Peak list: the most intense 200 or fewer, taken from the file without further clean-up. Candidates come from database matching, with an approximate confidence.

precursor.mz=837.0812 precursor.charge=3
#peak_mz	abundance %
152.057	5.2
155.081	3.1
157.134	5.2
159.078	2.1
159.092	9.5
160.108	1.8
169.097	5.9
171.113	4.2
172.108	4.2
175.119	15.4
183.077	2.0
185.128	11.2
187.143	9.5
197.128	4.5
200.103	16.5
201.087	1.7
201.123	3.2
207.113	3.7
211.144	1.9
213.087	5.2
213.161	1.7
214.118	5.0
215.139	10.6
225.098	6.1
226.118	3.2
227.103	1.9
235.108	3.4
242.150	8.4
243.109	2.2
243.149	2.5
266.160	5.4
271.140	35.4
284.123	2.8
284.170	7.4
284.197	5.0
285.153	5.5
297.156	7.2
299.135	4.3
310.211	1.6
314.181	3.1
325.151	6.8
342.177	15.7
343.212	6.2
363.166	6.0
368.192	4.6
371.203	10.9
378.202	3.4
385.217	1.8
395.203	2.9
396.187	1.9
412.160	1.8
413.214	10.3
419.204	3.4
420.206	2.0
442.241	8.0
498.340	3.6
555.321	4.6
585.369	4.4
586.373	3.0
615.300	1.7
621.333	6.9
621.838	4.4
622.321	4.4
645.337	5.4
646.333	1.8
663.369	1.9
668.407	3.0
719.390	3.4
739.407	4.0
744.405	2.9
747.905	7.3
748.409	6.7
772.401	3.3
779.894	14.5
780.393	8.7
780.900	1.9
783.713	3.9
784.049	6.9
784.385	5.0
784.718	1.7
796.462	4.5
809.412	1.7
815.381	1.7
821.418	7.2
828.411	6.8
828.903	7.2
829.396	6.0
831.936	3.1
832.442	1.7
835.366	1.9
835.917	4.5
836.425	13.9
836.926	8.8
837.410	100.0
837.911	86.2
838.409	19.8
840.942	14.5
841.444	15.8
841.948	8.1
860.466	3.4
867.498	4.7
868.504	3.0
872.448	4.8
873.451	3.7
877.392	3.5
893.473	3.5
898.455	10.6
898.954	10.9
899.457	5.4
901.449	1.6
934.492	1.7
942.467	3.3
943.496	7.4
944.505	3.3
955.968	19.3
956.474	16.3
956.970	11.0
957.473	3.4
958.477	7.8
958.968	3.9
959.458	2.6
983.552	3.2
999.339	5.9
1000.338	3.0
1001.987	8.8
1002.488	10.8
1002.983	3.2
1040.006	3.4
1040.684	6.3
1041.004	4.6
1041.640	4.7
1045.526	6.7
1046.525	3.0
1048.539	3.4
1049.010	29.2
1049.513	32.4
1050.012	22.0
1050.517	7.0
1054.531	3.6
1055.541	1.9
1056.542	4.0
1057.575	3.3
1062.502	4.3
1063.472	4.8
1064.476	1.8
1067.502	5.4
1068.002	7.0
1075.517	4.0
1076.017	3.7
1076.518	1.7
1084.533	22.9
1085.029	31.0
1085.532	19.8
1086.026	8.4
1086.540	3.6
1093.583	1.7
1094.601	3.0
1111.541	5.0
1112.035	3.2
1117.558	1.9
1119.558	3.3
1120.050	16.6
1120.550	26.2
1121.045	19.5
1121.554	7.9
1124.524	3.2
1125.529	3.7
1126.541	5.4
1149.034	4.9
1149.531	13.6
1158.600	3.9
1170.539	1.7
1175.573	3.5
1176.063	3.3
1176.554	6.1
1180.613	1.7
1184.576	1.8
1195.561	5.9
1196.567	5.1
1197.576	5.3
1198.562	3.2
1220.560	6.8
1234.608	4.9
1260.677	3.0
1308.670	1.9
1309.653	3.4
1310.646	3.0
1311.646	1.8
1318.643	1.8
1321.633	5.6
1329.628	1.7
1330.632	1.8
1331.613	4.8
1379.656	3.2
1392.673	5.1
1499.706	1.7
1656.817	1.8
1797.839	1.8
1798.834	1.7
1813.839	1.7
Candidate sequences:
  AAQAAWDDWGTRSPEAGALLASHK (99%)
Modified residues: none
Chemical formula: C110H165N33O35
Precursor mass error: +2.9 ppm
Matched intensity: 41%
Backbone bonds with an ion: 15 of 23
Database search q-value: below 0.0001
Observed mass: 2508.222 Da
Order not fixed by the main ion series: A1-Q3, T11-E15, G17-A18, H23-K24
Fragment assignments:
mz,ion
159.092,immonium W
200.103,internal AGA
242.150,internal GAL
266.160,y2-H2O
271.140,b3
284.170,y2
314.181,a4
325.151,b4-NH3
342.177,b4
371.203,y3
385.217,a5
395.203,b5-H2O
396.187,b5-NH3
413.214,b5
442.241,y4
555.321,y5
668.407,y6
719.390,y14++
747.905,y15++
748.409,y15++ 13C
796.462,y8
831.936,y16-H2O++
832.442,y16-H2O++ 13C
840.942,y16++
841.444,y16++ 13C
841.948,y16++ 13C2
867.498,y9
868.504,y9 13C
898.455,y17++
898.954,y17++ 13C
899.457,y17++ 13C2
955.968,y18++
956.474,y18++ 13C
956.970,y18++ 13C2
957.473,y18++ 13C3
1040.006,y19-H2O++
1049.010,y19++
1049.513,y19++ 13C
1050.012,y19++ 13C2
1050.517,y19++ 13C3
1075.517,y20-H2O++
1076.017,y20-H2O++ 13C
1076.518,y20-H2O++ 13C2
1084.533,y20++
1085.029,y20++ 13C
1085.532,y20++ 13C2
1086.026,y20++ 13C3
1111.541,y21-NH3++
1112.035,y21-NH3++ 13C
1120.050,y21++
1120.550,y21++ 13C
1121.045,y21++ 13C2
1121.554,y21++ 13C3
1175.573,y22-NH3++

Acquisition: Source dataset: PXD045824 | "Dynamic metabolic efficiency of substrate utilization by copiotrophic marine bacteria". Species listed for the study: Alteromonas macleodii and Ruegeria pomeroyi DSS-3. Conditions of this sample: strain: DSS-3; material: cells; medium: glucose + acetate. Digest: trypsin. The measurements were made on Orbitrap Fusion.